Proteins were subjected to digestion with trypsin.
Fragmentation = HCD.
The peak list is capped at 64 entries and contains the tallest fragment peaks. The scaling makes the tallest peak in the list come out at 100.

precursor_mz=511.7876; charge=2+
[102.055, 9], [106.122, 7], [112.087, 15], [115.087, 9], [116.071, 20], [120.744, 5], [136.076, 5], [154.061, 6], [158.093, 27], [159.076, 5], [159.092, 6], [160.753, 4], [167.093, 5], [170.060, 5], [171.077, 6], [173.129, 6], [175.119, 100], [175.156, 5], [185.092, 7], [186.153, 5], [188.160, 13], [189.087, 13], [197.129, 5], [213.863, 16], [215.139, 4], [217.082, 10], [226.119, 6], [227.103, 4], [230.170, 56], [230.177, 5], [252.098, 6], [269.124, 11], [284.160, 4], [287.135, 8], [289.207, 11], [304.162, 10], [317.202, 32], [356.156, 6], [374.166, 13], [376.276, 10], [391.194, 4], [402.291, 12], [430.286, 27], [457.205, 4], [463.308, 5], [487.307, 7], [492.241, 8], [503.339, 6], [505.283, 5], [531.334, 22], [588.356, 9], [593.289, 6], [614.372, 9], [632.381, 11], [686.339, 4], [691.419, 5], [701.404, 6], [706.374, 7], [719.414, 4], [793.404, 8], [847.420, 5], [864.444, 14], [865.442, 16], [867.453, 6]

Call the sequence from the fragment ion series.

The neutral mass is 1021.561 Da for the 2+ precursor at m/z 511.7876.

y ladder, read from the C-terminal end, beginning with water plus a proton (19.018):
y1 175.119: +156.101 = R
y2 304.162: +129.043 = E
y3 391.194: +87.032 = S
y4 492.241: +101.047 = T
y5 593.289: +101.048 = T
y6 706.374: +113.085 = L/I
Delta mass, final y ion to intact peptide (MH+): 316.19 = S with the terminal +229.16

The b series is read from the N-terminus and starts from a proton (1.007):
b1 317.202: +316.195 = S with the terminal +229.16
b2 430.286: +113.084 = L/I
b3 531.334: +101.048 = T
b4 632.381: +101.047 = T
b5 719.414: +87.033 = S
Between the last b ion and the whole peptide (MH+ - H2O): 285.14 = a gap, perhaps E + R, or V + W

Sequence matched: (tmt)-SLTTSER (theoretical mass 1021.561 Da). Telling L from I takes more than these masses.

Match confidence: confident, 99%
Peak annotations:
175.119 y1
230.170 cleaved tag
317.202 b1
158.093 y1-NH3
430.286 b2
531.334 b3
112.087 Imm-R-NH3
189.087 int TS
374.166 y3-NH3
402.291 a2
289.207 a1
632.381 b4
217.082 int SE
304.162 y2
614.372 b4-H2O
102.055 Imm-E
492.241 y4
287.135 y2-NH3
706.374 y6
701.404 b5-H2O
171.077 int TS-H2O
503.339 a3
593.289 y5
691.419 a5
197.129 int LT-H2O
391.194 y3
215.139 int LT
719.414 b5